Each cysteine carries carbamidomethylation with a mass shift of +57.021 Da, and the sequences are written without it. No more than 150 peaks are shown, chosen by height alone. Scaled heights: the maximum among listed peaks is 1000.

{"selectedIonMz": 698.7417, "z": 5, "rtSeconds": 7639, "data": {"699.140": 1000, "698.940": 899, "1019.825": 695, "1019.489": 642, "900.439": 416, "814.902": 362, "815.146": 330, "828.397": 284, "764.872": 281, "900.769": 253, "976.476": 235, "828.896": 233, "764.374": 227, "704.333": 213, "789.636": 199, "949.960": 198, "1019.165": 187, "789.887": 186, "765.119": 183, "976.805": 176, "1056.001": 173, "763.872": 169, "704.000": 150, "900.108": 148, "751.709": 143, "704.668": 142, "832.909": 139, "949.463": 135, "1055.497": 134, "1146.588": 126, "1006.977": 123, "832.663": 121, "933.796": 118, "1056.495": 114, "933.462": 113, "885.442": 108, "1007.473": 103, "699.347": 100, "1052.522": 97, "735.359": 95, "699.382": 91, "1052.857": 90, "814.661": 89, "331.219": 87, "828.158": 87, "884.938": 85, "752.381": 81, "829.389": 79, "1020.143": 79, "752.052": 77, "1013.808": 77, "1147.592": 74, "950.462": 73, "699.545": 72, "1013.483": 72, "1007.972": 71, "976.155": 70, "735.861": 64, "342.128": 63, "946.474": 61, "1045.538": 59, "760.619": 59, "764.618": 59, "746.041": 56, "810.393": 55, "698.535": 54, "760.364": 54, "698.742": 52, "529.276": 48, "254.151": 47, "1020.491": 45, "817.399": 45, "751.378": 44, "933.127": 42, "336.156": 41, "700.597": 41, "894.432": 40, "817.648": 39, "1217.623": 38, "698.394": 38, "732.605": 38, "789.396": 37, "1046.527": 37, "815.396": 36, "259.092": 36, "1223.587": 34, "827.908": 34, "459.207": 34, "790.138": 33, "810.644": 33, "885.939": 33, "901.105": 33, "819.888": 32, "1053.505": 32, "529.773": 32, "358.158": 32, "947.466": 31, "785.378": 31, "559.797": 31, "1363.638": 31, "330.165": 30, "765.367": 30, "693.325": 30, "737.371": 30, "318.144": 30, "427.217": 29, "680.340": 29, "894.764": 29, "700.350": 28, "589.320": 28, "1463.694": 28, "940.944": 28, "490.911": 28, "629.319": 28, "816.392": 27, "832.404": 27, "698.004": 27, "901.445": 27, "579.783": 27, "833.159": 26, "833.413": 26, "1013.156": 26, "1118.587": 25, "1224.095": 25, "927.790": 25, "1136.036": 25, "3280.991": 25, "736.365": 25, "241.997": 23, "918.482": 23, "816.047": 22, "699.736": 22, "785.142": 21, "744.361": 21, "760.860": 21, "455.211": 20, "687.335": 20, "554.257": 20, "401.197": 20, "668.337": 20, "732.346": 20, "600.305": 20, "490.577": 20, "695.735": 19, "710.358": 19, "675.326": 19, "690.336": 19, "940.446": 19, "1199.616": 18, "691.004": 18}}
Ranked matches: {"YATVEEVPRPTHPDEIEGPWEAYITYDRR": 0.99}
Calculated monoisotopic mass: 3488.6637 Da | Precursor error: +2.4 ppm | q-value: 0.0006 | Observed mass: 3488.672 Da | Order taken from the database: Y1-T3, P8-R9, P10-H12, P19-E21, A22-I24, T25-D27
Marked peaks: 318.14 (b3-H2O), 330.17 (int(TVE)), 331.22 (y2), 336.16 (b3), 342.13 (int(PDE)), 358.16 (int(VEE)), 455.21 (int(EEVP)), 459.21 (int(TVEE)), 490.58 (y11+++), 490.91 (y11+++ M+1), 529.28 (y8++), 529.77 (y8++ M+1), 589.32 (int(PRPTH)), 693.33 (y5-NH3), 698.74 (prec^5), 704.00 (y17+++), 704.33 (y17+++ M+1), 704.67 (y17+++ M+2), 710.36 (y5), 735.36 (y11++), 735.86 (y11++ M+1), 736.37 (y11++ M+2), 760.36 (int(PWEAYI)), 763.87 (y12++), 764.37 (y12++ M+1), 764.87 (y12++ M+2), 765.37 (y12++ M+3), 819.89 (y13-NH3++), 828.40 (y13++), 828.90 (y13++ M+1), 884.94 (y14++), 885.44 (y14++ M+1), 885.94 (y14++ M+2), 900.11 (y22+++), 900.44 (y22+++ M+1), 900.77 (y22+++ M+2), 901.11 (y22+++ M+3), 933.13 (y23+++), 933.46 (y23+++ M+1), 933.80 (y23+++ M+2), 940.45 (y15-H2O++), 940.94 (y15-NH3++), 949.46 (y15++), 949.96 (y15++ M+1), 950.46 (y15++ M+2), 976.16 (y24+++), 1006.98 (y16++), 1007.47 (y16++ M+1), 1007.97 (y16++ M+2), 1019.17 (y25+++), 1045.54 (b9), 1055.50 (y17++), 1056.00 (y17++ M+1), 1056.50 (y17++ M+2), 1463.69 (y24++)

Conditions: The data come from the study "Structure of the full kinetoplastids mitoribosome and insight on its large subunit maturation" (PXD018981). Species in the dataset: Leishmania tarentolae and Trypanosoma cruzi cruzi. Proteins were subjected to digestion with trypsin. MS instrument: Q Exactive.